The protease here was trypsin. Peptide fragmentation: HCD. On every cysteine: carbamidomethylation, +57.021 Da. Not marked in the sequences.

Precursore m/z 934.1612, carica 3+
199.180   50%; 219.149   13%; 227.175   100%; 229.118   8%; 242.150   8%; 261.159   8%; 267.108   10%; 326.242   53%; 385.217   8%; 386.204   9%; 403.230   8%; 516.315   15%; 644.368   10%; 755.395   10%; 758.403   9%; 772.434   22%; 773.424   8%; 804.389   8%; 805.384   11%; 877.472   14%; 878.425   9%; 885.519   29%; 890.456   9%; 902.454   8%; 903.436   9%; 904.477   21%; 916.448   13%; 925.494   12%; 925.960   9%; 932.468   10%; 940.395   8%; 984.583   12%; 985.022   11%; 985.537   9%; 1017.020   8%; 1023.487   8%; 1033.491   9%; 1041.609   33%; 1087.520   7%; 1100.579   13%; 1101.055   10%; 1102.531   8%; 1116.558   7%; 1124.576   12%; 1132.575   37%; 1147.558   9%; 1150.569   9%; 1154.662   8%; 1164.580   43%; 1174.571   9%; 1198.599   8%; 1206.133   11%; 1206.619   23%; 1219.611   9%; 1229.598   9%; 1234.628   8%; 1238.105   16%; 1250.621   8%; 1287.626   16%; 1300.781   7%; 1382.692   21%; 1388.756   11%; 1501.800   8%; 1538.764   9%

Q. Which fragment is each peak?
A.
403.23 y3 +QQK
516.32 y4 +L
644.37 y5 +Q
772.43 y6 +Q
885.52 y7 +I
984.58 y8 +V
1041.61 y9 +G
1388.76 y12 +SM(ox)L
985.02 y17²⁺
1164.58 y20²⁺ +PM(ox)D
1238.11 y21²⁺ +F
1287.63 y22²⁺ +V
227.18 b2 +LL
326.24 b3 +V
385.22 y3-H2O
386.20 y3-NH3
755.40 y6-NH3
904.48 y15-NH3²⁺
1132.58 y20-CH4SO²⁺
1229.60 y21-NH3²⁺
199.18 a2
242.15 int(IQ)

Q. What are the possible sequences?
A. LLVFPM(ox)DGSHWLSM(ox)LGVIQQLQQK
Est. probability: 90%

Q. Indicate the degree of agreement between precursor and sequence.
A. The expected m/z is 934.1557, making the error +5.9 ppm.